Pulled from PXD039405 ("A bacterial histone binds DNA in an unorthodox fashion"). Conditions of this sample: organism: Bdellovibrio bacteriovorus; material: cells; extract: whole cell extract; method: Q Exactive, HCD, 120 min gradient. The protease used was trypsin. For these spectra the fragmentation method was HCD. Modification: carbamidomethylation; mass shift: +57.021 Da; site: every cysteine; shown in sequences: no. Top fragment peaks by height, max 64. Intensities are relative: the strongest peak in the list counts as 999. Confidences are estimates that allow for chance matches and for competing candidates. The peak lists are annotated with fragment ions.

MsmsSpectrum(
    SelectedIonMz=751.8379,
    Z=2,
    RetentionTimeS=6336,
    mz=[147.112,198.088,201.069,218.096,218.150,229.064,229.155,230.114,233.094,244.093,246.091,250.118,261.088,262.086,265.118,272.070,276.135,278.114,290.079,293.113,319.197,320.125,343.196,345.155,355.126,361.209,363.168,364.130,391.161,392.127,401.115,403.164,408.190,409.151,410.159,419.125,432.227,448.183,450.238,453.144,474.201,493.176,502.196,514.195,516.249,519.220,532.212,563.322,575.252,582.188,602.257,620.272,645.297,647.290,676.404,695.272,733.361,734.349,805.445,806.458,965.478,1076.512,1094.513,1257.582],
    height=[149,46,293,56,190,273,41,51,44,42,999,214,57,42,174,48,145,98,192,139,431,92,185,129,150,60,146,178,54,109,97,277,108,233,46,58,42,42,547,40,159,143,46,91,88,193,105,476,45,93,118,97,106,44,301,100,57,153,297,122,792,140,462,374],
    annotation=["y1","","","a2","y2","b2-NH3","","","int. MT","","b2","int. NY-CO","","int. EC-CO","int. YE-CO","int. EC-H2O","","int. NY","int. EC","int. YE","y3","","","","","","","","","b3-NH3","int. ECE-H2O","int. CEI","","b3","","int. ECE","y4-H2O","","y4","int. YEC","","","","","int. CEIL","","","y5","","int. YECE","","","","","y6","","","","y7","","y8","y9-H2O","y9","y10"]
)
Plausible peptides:
- MNYECEILMTAK (confidence 0.99)
Calculated monoisotopic mass: 1501.6615 Da; Explained intensity: 68%; Backbone bonds with an ion: 10 of 11; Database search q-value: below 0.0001; Protein match: Uncharacterized protein (B9G79_06935, A0A1Z3ND89); Protein positions: 139-150; Precursor neutral mass: 1501.661 Da; Order not fixed by the main ion series: M1-N2